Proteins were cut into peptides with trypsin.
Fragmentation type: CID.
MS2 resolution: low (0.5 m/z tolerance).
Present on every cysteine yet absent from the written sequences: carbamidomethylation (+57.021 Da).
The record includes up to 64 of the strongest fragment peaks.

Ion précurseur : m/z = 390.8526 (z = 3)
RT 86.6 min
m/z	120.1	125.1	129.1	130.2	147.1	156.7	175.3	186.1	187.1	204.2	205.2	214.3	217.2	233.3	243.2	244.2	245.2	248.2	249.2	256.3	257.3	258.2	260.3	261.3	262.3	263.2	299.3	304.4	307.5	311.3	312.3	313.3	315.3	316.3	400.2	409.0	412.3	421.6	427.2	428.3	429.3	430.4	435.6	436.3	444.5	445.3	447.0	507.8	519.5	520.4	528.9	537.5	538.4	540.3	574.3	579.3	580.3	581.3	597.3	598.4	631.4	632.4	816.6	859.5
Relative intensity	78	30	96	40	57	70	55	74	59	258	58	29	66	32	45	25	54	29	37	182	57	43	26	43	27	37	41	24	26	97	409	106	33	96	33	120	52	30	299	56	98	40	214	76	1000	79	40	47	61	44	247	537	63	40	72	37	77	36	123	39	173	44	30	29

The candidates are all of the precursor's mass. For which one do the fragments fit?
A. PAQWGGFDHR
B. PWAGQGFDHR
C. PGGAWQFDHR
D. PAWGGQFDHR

Choice B (PWAGQGFDHR).

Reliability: 0.99
Interpreted peaks: y8++ 444.5 | y9++ 537.5 | y2+ 312.3 | y3+ 427.2 | a2+ 256.3 | y5+ 631.4 | b6+ 597.3 | y7++ 409.0 | y5++ 316.3 | immonium F 120.1 | y4+ 574.3 | y3+ isotope 428.3 | b4+ 412.3 | y5+ isotope 632.4 | b5+ 540.3 | b6+ isotope 598.4 | b6-H2O+ 579.3 | b8+ 859.5